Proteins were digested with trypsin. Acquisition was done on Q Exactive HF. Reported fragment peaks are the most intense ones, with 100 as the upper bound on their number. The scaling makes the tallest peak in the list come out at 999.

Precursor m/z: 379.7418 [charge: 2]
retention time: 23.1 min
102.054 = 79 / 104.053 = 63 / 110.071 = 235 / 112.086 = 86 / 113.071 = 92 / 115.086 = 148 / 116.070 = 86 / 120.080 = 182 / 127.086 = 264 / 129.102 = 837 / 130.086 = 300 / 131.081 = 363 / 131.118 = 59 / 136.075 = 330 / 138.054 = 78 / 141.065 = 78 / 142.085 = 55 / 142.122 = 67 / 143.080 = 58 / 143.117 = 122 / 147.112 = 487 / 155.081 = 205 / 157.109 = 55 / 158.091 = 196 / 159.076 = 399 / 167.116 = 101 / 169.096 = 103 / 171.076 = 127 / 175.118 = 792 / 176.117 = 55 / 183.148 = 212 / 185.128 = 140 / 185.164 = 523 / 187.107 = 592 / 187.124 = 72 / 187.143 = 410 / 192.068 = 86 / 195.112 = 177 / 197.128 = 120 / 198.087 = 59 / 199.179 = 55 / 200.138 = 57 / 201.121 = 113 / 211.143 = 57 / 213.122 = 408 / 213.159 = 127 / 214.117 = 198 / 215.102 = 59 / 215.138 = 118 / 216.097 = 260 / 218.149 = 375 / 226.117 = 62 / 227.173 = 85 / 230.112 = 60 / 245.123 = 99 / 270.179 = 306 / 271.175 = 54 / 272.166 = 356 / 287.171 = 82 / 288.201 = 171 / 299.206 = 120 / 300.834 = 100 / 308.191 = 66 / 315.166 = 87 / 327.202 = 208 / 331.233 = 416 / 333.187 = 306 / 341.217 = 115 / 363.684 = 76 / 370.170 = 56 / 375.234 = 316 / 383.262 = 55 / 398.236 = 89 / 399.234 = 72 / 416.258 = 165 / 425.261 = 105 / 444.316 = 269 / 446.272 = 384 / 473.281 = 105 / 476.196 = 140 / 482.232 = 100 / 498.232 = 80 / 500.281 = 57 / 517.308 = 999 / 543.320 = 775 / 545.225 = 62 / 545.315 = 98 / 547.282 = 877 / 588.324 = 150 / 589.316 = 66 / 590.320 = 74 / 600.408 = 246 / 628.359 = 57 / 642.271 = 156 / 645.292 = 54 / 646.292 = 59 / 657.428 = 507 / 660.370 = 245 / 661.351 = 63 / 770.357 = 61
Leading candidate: TGGVILAK
Chance of being right: 0.99
Modified residues: none
Elemental formula: C34H63N9O10
Calculated mass: 757.4698 Da
Share of listed intensity explained: 29%
Precursor neutral mass: 757.469 Da
Residues whose order the peaks leave open: none
Peak labels: 129.102 y1-H2O | 130.086 y1-NH3 | 131.081 a2 | 141.065 b2-H2O | 147.112 y1 | 159.076 b2 | 198.087 b3-H2O | 200.138 y2-H2O | 201.121 y2-NH3 | 214.117 internal-GGV | 216.097 b3 | 218.149 y2 | 270.179 internal-GVI | 287.171 a4 | 315.166 b4 | 327.202 internal-GGVI | 331.233 y3 | 383.262 internal-GVIL | 444.316 y4 | 600.408 y6 | 657.428 y7